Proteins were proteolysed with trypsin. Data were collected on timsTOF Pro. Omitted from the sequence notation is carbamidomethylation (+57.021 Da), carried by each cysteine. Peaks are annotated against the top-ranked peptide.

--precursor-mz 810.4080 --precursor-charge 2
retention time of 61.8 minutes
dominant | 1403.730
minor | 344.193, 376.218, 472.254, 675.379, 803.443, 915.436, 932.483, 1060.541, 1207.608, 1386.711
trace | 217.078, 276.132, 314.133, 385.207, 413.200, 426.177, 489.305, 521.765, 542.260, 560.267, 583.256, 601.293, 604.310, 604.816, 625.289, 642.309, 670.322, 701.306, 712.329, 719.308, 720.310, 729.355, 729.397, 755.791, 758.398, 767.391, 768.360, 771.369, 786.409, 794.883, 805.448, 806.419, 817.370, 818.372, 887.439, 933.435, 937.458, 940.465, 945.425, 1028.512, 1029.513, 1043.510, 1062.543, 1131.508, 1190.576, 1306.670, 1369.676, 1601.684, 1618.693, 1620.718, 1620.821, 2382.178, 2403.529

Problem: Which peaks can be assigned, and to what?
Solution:
b2: 217.078
int FQ: 276.132
b3: 314.133
int PVF: 344.193
y3: 376.218
a4: 385.207
b4: 413.200
int PVFQ: 472.254
y4: 489.305
y8-H2O++: 521.765
b5-H2O: 542.260
b5: 560.267
int PVFQE: 601.293
y9++: 604.310
b6-H2O: 670.322
y5: 675.379
int PVFQEQ: 729.355
y6-NH3: 786.409
y6: 803.443
b7: 817.370
b7 13C: 818.372
y7: 932.483
b8: 945.425
y8-NH3: 1043.510
y8: 1060.541
b9: 1131.508
y9-NH3: 1190.576
y9: 1207.608
y10: 1306.670
y11-NH3: 1386.711
y11: 1403.730

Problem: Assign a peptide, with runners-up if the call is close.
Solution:
1. SEPVFQEQWITQK (confidence 99%)

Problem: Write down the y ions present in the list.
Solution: y3, y4, y5, y6, y7, y8, y9, y10 and y11.

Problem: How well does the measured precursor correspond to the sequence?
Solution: Compared with the calculated m/z (810.4068), the error amounts to +1.4 ppm.

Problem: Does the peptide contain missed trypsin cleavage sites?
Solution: No site was missed.

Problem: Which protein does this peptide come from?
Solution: Serine protease 59, putative (prss59, A0A673YXM7, Salmo trutta), residues 38 to 50.